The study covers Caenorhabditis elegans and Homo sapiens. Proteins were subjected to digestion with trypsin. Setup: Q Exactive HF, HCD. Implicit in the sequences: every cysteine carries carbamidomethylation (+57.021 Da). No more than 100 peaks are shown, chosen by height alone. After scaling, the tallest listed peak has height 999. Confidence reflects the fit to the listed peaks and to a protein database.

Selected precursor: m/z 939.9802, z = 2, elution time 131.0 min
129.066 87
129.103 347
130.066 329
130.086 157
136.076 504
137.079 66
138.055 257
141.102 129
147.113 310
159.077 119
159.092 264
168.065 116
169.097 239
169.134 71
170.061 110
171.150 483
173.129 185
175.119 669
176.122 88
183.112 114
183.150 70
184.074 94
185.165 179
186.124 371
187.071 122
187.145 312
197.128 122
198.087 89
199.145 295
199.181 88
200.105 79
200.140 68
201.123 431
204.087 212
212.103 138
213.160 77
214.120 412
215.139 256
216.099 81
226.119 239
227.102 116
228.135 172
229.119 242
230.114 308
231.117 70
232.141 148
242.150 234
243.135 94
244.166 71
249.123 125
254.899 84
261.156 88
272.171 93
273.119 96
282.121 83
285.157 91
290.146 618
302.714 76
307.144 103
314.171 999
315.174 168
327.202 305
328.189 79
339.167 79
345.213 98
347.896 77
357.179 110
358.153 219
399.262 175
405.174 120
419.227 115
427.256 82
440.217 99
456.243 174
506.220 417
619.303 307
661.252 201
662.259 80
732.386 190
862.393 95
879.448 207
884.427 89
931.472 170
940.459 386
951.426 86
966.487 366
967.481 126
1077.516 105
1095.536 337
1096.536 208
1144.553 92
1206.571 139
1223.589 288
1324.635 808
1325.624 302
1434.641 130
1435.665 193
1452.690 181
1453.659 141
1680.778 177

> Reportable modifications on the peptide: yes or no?
No, none to report.

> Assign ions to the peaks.
y1 = 175.119, y2 = 290.146, y3 = 405.174, y4 = 506.220, y5 = 619.303, y6 = 732.386, y7 = 879.448, y8 = 966.487, y9 = 1095.536, y10 = 1223.589, y11 = 1324.635, y12 = 1452.690, y14 = 1680.778, b2 = 199.145, b3 = 314.171, b4 = 427.256, y2-NH3 = 273.119, y9-H2O = 1077.516, y10-NH3 = 1206.571, y12-NH3 = 1435.665, a2 = 171.150, a4 = 399.262, precursor-NH3²⁺ = 931.472, internal-VDL = 328.189, internal-DLQ = 357.179, internal-VDLQ = 456.243, y1 isotope = 176.122, b3 isotope = 315.174, y9 isotope = 1096.536

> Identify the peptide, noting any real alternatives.
VVDLQTQESFLITDDR
Confidence in the match: 0.99
Close rivals: -

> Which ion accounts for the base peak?
m/z 314.171 represents b3, namely the first 3 residues (VVD), charge 1+.

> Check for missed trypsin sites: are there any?
None present.

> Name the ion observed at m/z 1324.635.
The peak at m/z 1324.635 is assigned to y11, which represents the last 11 residues (TQESFLITDDR), charge 1+.

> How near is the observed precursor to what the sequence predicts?
Error +4.7 ppm vs. calculated m/z 939.9758.